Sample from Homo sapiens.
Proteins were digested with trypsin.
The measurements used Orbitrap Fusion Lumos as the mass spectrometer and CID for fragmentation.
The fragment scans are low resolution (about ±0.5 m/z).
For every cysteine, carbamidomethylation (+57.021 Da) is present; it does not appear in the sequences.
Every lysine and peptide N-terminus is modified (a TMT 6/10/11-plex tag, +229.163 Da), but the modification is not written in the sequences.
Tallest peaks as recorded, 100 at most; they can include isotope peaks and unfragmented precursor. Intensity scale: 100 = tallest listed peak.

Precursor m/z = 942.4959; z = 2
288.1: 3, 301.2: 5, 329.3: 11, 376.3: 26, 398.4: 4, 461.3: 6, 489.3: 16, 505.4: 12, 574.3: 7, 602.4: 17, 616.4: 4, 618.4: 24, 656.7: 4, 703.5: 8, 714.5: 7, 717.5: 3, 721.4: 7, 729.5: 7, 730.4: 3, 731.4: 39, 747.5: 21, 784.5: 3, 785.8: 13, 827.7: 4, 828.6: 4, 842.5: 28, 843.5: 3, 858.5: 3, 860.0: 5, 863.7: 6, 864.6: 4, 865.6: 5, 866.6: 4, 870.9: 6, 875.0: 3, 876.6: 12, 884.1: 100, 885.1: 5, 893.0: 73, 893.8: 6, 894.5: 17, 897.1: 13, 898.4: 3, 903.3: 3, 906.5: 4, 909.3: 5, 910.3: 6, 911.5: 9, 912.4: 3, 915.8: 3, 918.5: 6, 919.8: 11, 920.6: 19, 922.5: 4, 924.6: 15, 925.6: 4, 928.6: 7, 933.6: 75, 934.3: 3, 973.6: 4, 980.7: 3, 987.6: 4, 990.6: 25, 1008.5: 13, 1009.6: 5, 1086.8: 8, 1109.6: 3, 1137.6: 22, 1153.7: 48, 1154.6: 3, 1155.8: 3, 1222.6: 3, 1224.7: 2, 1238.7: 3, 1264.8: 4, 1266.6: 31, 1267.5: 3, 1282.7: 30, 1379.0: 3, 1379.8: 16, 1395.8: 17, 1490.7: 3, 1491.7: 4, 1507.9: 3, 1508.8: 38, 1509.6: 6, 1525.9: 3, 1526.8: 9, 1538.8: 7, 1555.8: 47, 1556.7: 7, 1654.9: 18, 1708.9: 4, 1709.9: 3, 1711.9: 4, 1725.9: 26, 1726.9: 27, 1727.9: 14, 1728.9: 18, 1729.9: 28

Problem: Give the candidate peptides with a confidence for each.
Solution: {"VCLEYNEELEK": "99%"}

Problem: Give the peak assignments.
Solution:
| m/z | ion |
|---|---|
| 933.6 | precursor-H2O(2+) |
| 1153.7 | y7 |
| 1555.8 | y10 |
| 731.4 | b4 |
| 1508.8 | b10 |
| 1266.6 | b8 |
| 1282.7 | y8 |
| 376.3 | y1 |
| 990.6 | y6 |
| 618.4 | y3 |
| 1137.6 | b7 |
| 747.5 | y4 |
| 1395.8 | y9 |
| 602.4 | b3 |
| 894.5 | b5 |
| 489.3 | b2 |
| 1379.8 | b9 |
| 1008.5 | b6 |
| 505.4 | y2 |
| 876.6 | y5 |
| 329.3 | b1 |
| 703.5 | a4 |
| 1538.8 | y10-NH3 |
| 729.5 | y4-H2O |
| 1556.7 | y10+i |
| 574.3 | a3 |
| 461.3 | a2 |
| 1509.6 | b10+i |
| 1009.6 | b6+i |
| 301.2 | a1 |
| 1264.8 | y8-H2O |
| 973.6 | y6-NH3 |
| 1491.7 | b10-NH3 |
| 1154.6 | y7+i |
| 1238.7 | a8 |
| 858.5 | y5-H2O |
| 1490.7 | b10-H2O |
| 1267.5 | b8+i |
| 1109.6 | a7 |
| 730.4 | y4-H2O+i |

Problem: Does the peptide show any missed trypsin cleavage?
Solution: Missed sites: 0.

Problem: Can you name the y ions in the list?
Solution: y1, y2, y3, y4, y5, y6, y7, y8, y9 and y10.